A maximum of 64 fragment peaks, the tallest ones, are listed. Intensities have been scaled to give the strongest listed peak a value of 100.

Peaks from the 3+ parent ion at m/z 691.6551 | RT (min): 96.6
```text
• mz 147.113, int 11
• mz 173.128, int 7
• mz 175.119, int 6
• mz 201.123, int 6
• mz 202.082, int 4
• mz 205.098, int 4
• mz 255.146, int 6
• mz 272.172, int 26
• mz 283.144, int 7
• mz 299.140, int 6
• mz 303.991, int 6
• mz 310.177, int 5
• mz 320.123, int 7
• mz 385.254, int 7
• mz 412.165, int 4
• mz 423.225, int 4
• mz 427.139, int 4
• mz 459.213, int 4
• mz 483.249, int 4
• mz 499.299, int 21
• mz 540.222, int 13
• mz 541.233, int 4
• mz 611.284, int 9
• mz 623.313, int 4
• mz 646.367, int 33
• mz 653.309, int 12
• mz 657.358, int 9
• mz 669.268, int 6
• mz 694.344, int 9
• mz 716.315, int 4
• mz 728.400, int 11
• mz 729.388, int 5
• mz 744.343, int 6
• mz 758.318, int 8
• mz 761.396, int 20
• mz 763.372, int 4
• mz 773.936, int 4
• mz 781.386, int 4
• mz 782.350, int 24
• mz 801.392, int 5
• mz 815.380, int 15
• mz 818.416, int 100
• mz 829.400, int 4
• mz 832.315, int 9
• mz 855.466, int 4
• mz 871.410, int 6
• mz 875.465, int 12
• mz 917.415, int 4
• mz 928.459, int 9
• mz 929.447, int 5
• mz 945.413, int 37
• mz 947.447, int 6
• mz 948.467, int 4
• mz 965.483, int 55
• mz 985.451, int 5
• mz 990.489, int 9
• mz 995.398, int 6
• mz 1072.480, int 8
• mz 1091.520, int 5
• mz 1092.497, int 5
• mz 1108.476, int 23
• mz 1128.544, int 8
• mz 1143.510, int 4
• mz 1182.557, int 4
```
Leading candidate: IC[+57.0215]HQ[+0.9840]IEYYFGDFNLPR (fair, 70%)
Precursor neutral mass: 2071.943 Da
Identified fragments:
175.119,y(1)
272.172,y(2)
385.254,y(3)
499.299,y(4)
646.367,y(5)
761.396,y(6)
818.416,y(7)
965.483,y(8)
483.249,y(8)^2+
1128.544,y(9)
540.222,b(4)
653.309,b(5)
782.350,b(6)
945.413,b(7)
1108.476,b(8)
255.146,y(2)-NH3
801.392,y(7)-NH3
917.415,a(7)
205.098,internal FG
320.123,internal FGD
427.139,internal C[+57.0215]HQ[+0.9840]

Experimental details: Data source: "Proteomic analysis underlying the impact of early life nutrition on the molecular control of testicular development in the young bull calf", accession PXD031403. Sample organism: Bos taurus. Sample details: material: testes parenchyma. For digestion, trypsin was used. Precursors were fragmented using HCD; instrument: Q Exactive.